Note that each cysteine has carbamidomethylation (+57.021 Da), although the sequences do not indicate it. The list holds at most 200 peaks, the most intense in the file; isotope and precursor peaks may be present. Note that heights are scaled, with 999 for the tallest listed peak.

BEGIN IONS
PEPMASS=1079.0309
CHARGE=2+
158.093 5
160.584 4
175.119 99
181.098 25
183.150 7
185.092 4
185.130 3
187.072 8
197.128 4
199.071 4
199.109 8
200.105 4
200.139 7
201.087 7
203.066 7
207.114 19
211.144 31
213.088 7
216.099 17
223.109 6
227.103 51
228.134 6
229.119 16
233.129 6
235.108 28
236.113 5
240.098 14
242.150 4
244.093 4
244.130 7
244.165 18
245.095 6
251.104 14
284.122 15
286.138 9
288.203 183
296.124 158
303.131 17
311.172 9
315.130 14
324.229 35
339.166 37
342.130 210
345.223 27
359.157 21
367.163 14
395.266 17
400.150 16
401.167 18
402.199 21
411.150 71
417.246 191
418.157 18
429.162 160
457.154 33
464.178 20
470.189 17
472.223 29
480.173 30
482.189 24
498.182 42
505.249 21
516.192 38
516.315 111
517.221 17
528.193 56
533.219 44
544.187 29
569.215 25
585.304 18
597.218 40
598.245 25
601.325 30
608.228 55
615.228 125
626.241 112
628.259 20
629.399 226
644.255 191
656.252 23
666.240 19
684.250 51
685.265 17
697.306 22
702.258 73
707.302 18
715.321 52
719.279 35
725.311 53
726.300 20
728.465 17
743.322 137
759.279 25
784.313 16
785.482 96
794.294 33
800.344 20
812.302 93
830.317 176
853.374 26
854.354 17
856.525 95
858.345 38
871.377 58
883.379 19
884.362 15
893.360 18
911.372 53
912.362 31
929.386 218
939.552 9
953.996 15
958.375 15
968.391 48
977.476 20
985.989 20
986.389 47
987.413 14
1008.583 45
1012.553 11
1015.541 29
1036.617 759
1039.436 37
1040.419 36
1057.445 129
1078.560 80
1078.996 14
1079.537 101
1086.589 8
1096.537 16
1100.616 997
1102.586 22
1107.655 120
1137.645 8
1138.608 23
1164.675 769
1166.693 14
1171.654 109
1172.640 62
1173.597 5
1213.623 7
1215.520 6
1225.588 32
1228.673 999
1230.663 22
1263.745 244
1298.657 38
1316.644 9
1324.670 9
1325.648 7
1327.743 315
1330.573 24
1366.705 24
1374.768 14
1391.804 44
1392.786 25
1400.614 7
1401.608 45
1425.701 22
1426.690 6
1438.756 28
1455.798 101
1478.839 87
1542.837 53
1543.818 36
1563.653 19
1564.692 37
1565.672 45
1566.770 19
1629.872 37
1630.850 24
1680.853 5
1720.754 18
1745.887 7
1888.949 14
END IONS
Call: ADPT(+27.99)DSSQVGAPM(+15.99)AGVLVELR (low); alternatively (+27.99)-ADPTDSSQVGAPM(+15.99)AGVLVELR (very low); alternatively ADPTDS(+27.99)SQVGAPM(+15.99)AGVLVELR (very low)
From protein: Pyruvate carboxylase (SMACR_05967, A0A8S8ZUM7) | Observed mass: 2156.047 Da
What each peak is (top candidate): 1228.67 = y12; 1100.62 = y10; 1164.68 = y12-CH4SO; 1036.62 = y10-CH4SO; 1327.74 = y13; 1263.75 = y13-CH4SO; 629.40 = y5; 929.39 = b9; 342.13 = internal DPT(+27.99); 417.25 = y3; 644.26 = internal PT(+27.99)DSSQ; 288.20 = y2; 830.32 = b8; 429.16 = internal PT(+27.99)DS; 1057.45 = b11; 615.23 = b6; 1107.66 = y11-CH4SO; 516.32 = y4; 1171.65 = y11; 1455.80 = y14; 175.12 = y1; 785.48 = y7; 856.53 = y8; 812.30 = b8-H2O; 1478.84 = y15-CH4SO; 702.26 = b7; 528.19 = b5; 1542.84 = y15; 911.37 = b9-H2O; 684.25 = b7-H2O; 227.10 = internal PT(+27.99); 968.39 = b10-H2O; 1391.80 = y14-CH4SO; 597.22 = b6-H2O; 516.19 = internal PT(+27.99)DSS; 1039.44 = b11-H2O; 1629.87 = y16; 1040.42 = b11-NH3; 457.15 = internal DPT(+27.99)D; 912.36 = b9-NH3; 472.22 = internal PM(+15.99)AGV; 402.20 = internal SSQV; 977.48 = y19-NH3++; 985.99 = y19++; 418.16 = internal DSSQ; 585.30 = internal PM(+15.99)AGVL; 303.13 = internal SSQ; 728.47 = y6; 216.10 = internal SQ; 229.12 = internal VE; 284.12 = b3; 954.00 = y19-CH4SO++; 199.11 = internal PT(+27.99)-CO; 187.07 = b2; 200.14 = internal QV-CO; 203.07 = internal DS; 213.09 = internal DP; 245.10 = internal PM(+15.99); 228.13 = internal QV; 158.09 = y1-NH3; 185.09 = internal DP-CO

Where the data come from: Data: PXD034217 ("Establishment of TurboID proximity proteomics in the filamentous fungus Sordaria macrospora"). Species: Sordaria macrospora. The proteins underwent trypsin digestion. For these measurements the instrument was Q Exactive HF. Processing: isotope clusters collapsed and converted to charge 1; other peaks left as measured.